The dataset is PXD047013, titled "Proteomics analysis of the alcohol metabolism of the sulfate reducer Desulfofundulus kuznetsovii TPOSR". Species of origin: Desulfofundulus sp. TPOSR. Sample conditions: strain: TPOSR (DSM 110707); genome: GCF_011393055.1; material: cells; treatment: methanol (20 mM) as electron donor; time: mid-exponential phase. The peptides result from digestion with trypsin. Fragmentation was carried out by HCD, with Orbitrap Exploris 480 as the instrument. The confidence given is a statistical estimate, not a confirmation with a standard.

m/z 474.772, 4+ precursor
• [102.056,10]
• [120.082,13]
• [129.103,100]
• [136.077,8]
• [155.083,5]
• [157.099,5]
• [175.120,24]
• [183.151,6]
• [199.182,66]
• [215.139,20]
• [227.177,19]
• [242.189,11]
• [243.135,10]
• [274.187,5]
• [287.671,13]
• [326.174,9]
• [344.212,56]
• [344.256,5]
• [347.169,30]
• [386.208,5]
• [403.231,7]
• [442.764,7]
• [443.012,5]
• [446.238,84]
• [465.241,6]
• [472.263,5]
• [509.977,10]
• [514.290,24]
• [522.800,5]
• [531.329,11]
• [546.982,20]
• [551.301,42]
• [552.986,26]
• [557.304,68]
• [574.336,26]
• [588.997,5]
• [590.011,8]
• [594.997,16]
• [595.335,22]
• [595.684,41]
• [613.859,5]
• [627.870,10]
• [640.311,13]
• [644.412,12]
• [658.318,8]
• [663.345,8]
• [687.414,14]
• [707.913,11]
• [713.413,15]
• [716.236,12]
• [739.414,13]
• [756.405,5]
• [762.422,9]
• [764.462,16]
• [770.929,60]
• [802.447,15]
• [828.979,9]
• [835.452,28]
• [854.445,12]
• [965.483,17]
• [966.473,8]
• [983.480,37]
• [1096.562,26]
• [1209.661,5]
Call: LLEN[Deamidated]GTRVPIDLKVGDR
How sure: 0.98
Modifications: deamidation on N4; Chemical formula: C82H142N24O27; Bonds covered: 10 of 16; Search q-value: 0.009; Observed mass: 1895.059 Da; Order taken from the database: G5-I10, G15-D16
Fragment annotation:
  102.06 Imm-E
  129.10 internal-VG-CO
  157.10 internal-VG
  175.12 y1
  199.18 a2
  215.14 internal-LE-CO
  227.18 b2
  242.19 internal-LK
  243.14 internal-LE
  287.67 y5²⁺
  326.17 internal-PID
  344.21 y6²⁺
  347.17 y3
  446.24 y4
  514.29 y14³⁺
  557.30 y15³⁺
  574.34 y5
  595.00 y16³⁺
  595.34 y16³⁺ iso1
  687.41 y6
  713.41 y13²⁺
  762.42 y14-NH3²⁺
  770.93 y14²⁺
  802.45 y7
  835.45 y15²⁺
  1209.66 b11